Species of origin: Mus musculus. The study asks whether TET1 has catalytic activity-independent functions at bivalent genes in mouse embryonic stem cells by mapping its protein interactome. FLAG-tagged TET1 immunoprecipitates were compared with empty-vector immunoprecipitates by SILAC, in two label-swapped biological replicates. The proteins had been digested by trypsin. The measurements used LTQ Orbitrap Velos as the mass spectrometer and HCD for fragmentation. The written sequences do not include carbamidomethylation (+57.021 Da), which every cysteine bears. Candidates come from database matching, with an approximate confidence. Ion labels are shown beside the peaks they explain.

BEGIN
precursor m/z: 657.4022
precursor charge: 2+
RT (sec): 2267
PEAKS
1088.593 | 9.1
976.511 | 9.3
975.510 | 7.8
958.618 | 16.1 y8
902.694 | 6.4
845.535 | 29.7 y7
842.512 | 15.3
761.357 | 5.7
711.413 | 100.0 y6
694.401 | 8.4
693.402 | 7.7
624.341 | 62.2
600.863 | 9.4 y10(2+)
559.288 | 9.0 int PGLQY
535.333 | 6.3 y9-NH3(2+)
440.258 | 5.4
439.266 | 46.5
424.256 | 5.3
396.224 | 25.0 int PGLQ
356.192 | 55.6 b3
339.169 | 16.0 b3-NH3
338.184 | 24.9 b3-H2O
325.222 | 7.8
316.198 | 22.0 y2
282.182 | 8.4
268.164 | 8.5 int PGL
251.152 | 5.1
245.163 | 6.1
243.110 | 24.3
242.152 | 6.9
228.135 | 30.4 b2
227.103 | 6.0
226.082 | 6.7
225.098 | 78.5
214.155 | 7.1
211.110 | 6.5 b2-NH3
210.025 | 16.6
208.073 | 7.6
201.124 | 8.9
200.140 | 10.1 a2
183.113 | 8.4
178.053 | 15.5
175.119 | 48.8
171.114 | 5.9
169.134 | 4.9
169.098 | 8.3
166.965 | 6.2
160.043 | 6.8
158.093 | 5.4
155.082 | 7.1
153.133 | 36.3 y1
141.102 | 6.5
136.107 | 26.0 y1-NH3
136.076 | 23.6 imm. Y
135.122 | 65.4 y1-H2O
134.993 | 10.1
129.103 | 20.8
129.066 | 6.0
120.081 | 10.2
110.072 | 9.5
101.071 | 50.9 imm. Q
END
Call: LNQLK(+6)PGLQYK(+6)
Probability: 0.99
Other contenders: none
Chemical formula: C48[13C]12H100N16O16 | Bond coverage: 7 of 10 | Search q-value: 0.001 | Protein's organism: Mus musculus | Measured neutral mass: 1312.790 Da